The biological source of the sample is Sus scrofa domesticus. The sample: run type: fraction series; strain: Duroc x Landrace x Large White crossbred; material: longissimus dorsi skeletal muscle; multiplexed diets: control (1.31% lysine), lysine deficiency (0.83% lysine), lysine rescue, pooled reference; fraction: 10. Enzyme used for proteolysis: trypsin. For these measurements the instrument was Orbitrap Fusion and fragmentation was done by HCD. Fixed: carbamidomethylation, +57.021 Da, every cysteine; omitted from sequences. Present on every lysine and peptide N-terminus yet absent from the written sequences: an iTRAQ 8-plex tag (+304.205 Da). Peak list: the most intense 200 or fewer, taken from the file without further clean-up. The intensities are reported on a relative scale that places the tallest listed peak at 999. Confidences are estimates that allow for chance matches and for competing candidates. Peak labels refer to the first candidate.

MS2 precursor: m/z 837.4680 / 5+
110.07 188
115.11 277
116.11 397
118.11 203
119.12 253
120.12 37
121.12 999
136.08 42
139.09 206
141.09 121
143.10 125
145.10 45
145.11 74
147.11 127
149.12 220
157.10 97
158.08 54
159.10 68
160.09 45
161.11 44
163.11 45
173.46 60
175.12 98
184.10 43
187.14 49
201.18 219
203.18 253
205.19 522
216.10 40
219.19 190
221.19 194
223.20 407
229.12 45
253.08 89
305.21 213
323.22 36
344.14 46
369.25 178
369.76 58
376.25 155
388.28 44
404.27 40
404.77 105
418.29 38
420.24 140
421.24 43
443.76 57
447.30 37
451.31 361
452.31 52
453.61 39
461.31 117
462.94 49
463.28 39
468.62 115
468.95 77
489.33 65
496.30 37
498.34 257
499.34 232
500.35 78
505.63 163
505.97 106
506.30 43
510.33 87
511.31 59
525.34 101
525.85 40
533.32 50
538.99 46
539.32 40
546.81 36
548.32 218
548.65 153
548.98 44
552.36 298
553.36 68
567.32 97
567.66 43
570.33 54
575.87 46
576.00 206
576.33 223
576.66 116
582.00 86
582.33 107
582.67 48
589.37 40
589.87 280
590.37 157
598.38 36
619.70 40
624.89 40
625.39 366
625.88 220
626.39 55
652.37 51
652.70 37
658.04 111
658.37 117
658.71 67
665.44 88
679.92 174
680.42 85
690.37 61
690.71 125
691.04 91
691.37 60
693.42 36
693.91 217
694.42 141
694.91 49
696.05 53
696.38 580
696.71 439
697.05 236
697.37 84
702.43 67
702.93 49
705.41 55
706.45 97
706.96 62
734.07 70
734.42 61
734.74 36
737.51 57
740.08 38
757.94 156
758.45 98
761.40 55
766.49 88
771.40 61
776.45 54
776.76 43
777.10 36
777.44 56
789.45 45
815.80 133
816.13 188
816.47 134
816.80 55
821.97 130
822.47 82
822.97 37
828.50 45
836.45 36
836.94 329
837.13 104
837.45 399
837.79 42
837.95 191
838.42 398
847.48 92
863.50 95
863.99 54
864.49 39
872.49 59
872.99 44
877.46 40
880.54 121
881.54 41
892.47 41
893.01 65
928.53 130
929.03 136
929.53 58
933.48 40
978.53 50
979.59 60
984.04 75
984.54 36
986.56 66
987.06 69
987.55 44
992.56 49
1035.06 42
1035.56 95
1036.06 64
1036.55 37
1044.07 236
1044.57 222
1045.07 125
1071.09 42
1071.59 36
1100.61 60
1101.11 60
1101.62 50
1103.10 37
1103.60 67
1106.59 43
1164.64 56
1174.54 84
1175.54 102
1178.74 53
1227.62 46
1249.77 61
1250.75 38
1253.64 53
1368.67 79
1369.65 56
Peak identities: y1 +K (451.31), y2 +T (552.36), y3 +L (665.44), y4 +T (766.49), y5 +N (880.54), y6 +V (979.59), y7++ +K (706.45), y10++ +EED (893.01), y11++ +A (928.53), y12++ +Q (992.56), b1 +K (737.51), b1++ (369.25), b2++ +A (404.77), b3++ +L (461.31), b4++ +Q (525.34), b5 +E (1178.74), b5++ (589.87), b6 +A (1249.77), b6++ (625.39), b7++ +H (693.91), b7+++ (462.94), b8++ +Q (757.94), b8+++ (505.63), b9++ +Q (821.97), b9+++ (548.32), b10++ +T (872.49), b10+++ (582.00), b11+++ +L (619.70), b12++ +D (986.56), b12+++ (658.04), b13++ +D (1044.07), b13+++ (696.38), b14++ +L (1100.61), b14+++ (734.07), b15++ +Q (1164.64), b15+++ (776.76), y5-NH3 (863.50), y12-NH3++ (984.04), b13-H2O++ (1035.06), b13-NH3++ (1035.56), internal NT (216.10), internal LD (229.12), internal LDD (344.14), immonium H (110.07), tag reporter (115.11), tag reporter (116.11), tag reporter (118.11), tag reporter (119.12), tag reporter (120.12), tag reporter (121.12), b1++ isotope (369.76), y1 isotope (452.31), b7+++ isotope (463.28), b8+++ isotope (505.97), b8+++ 2nd isotope (506.30), b4++ isotope (525.85), b9+++ isotope (548.65), b9+++ 2nd isotope (548.98), y2 isotope (553.36), b10+++ isotope (582.33), b10+++ 2nd isotope (582.67), b5++ isotope (590.37), b6++ isotope (625.88), b6++ 2nd isotope (626.39), b12+++ isotope (658.37), b12+++ 2nd isotope (658.71), b7++ isotope (694.42), b13+++ isotope (696.71), b13+++ 2nd isotope (697.05), y7++ isotope (706.96), b8++ isotope (758.45), b15+++ isotope (777.10), b15+++ 2nd isotope (777.44), b9++ isotope (822.47), b9++ 2nd isotope (822.97), y5-NH3 isotope (864.49), b10++ isotope (872.99), y5 isotope (881.54), y11++ isotope (929.03), y11++ 2nd isotope (929.53), y12-NH3++ isotope (984.54), b12++ isotope (987.06), b13-NH3++ isotope (1036.06), b13-NH3++ 2nd isotope (1036.55), b13++ isotope (1044.57), b13++ 2nd isotope (1045.07), b14++ isotope (1101.11)
Match: KALQEAHQQTLDDLQAEEDKVNTLTK
How sure: almost certain, 99%
Formula: C153[13C]28H304N48[15N]4O59
Calculated monoisotopic mass: 4182.3207 Da
Intensity explained: 51%
Cleavages seen: 23 of 25
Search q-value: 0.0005
Precursor neutral mass: 4182.304 Da